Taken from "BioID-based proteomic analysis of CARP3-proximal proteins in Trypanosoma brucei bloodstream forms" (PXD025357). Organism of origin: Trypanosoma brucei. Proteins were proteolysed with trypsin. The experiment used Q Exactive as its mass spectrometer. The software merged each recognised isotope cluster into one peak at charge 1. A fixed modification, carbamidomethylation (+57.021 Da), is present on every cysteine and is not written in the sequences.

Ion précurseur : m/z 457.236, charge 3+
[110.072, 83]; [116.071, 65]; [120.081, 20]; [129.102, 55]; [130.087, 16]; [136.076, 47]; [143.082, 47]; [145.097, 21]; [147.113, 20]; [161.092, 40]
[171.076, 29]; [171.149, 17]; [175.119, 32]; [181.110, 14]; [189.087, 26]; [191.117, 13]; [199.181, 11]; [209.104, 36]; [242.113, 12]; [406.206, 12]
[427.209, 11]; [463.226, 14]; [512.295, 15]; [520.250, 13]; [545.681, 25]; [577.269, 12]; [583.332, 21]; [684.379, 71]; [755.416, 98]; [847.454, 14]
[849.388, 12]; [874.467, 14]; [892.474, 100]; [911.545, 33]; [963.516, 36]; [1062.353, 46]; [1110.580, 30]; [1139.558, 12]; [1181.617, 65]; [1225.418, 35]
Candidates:
1. STAFAHATATHVR - almost certain, 99%
Modifications: none
Chemical formula: C59H92N20O18
Calculated monoisotopic mass: 1368.6898 Da
Bond coverage: 9 of 12
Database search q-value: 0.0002
Protein: Translation initiation factor beta propellor-like domain-containing protein (Tb05.6E7.90, Q57UC1)
Position in protein: 62-74
Organism: Trypanosoma brucei
Explained peaks: 110.072 = Imm-H | 120.081 = Imm-F | 161.092 = a2 | 171.076 = b2-H2O | 175.119 = y1 | 181.110 = internal-AH-CO | 189.087 = b2 | 209.104 = internal-AH | 242.113 = b3-H2O | 427.209 = internal-AFAH | 512.295 = y4 | 583.332 = y5 | 684.379 = y6 | 755.416 = y7 | 874.467 = y8-H2O | 892.474 = y8 | 963.516 = y9 | 1110.580 = y10 | 1181.617 = y11